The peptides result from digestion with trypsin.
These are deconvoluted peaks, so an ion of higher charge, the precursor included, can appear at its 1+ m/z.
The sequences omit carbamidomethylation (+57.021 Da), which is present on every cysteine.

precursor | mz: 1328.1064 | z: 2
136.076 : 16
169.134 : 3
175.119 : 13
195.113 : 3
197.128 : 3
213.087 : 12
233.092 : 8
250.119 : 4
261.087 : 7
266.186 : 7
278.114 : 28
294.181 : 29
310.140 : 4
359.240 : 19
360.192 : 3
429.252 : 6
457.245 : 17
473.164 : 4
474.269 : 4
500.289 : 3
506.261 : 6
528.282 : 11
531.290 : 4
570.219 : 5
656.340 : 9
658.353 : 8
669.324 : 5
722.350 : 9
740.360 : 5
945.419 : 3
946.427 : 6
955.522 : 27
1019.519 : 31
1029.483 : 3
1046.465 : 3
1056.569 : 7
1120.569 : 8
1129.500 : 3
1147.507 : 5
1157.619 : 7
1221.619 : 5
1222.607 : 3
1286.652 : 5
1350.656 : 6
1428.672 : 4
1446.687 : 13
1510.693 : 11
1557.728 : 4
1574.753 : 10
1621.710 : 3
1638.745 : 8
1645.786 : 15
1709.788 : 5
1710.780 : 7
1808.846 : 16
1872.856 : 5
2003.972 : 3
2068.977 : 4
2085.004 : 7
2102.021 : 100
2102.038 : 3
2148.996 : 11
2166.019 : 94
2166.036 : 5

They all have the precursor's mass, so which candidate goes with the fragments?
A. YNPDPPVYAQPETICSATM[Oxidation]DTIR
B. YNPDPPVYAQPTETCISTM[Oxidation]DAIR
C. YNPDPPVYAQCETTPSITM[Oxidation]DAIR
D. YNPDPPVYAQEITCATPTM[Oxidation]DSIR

Result: C, YNPDPPVYAQCETTPSITM[Oxidation]DAIR. Matched b and y ions per candidate: 9 for A, 12 for B, 16 for C and 9 for D.

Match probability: 0.99
What each peak is: Imm-Y = 136.076; int. PV-CO = 169.134; y1 = 175.119; int. PP = 195.113; int. PV = 197.128; int. PD = 213.087; a2 = 250.119; b2-NH3 = 261.087; b2 = 278.114; int. PPV = 294.181; int. PDP = 310.140; y3 = 359.240; int. PVY = 360.192; y4-NH3 = 457.245; b4-NH3 = 473.164; y4 = 474.269; int. PDPPV = 506.261; int. PPVYA = 528.282; b5-NH3 = 570.219; int. PPVYAQ = 656.340; y6-CH4SO = 658.353; int. PDPPVY = 669.324; y6 = 722.350; b8 = 946.427; y9-CH4SO = 955.522; y9 = 1019.519; y10-CH4SO = 1056.569; y10 = 1120.569; y11-CH4SO = 1157.619; y11 = 1221.619; y12-CH4SO = 1286.652; y12 = 1350.656; y13-CH4SO = 1446.687; y13 = 1510.693; y14-CH4SO = 1574.753; y14-NH3 = 1621.710; y14 = 1638.745; y15-CH4SO = 1645.786; y15 = 1709.788; y15 M+1 = 1710.780; y16-CH4SO = 1808.846; y16 = 1872.856; y18 = 2068.977; y19-CH4SO = 2102.021; y19-NH3 = 2148.996; y19 = 2166.019